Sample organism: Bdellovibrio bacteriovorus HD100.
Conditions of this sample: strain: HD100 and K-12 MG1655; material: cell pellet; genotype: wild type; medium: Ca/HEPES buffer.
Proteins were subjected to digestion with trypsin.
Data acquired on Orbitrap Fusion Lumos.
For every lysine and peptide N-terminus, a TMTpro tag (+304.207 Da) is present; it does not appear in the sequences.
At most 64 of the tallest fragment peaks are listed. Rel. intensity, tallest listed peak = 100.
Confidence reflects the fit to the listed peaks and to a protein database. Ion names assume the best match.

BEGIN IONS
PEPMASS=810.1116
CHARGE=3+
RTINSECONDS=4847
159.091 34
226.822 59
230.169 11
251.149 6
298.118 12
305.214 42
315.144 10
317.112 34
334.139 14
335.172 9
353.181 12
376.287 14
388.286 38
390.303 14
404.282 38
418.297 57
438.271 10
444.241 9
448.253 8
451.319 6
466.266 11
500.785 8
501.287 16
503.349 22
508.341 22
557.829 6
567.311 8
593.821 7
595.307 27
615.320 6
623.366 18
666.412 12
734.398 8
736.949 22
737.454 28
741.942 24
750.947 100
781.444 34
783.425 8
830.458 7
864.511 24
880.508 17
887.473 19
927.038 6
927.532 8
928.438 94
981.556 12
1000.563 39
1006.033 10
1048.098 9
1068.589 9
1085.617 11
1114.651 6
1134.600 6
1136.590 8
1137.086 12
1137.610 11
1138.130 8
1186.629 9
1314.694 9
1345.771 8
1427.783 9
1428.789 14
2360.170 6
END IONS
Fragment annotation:
y2+ +WE	334.139
y8+	928.438
b1+ +V	404.282
b2+ +V	503.349
b3+ +Y	666.412
b4+ +D	781.444
b5+ +V	880.508
b6+ +T	981.556
b7+ +S	1068.589
b8++ +K	750.947
b12++	927.038
b14++ +IE	1048.098
b8-H2O++	741.942
a1+	376.287
internal PPGT	353.181
internal PPGTI	466.266
internal PPGTIE	595.307
imm(W)	159.091
tag ion	305.214
b12++ isotope	927.532
Top candidate: VVYDVTSKPPGTIEWE
Conf.: very strong
PTMs: only the fixed ones
Chemical formula: C100[13C]14H176N20[15N]4O33
Theoretical neutral mass: 2427.3183 Da
Precursor mass error: -2.2 ppm
Intensity explained: 45%
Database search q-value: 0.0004
Taxon: Bdellovibrio bacteriovorus
Precursor neutral mass: 2427.313 Da
Order not fixed by the main ion series: P9-T12, I13-E14, W15-E16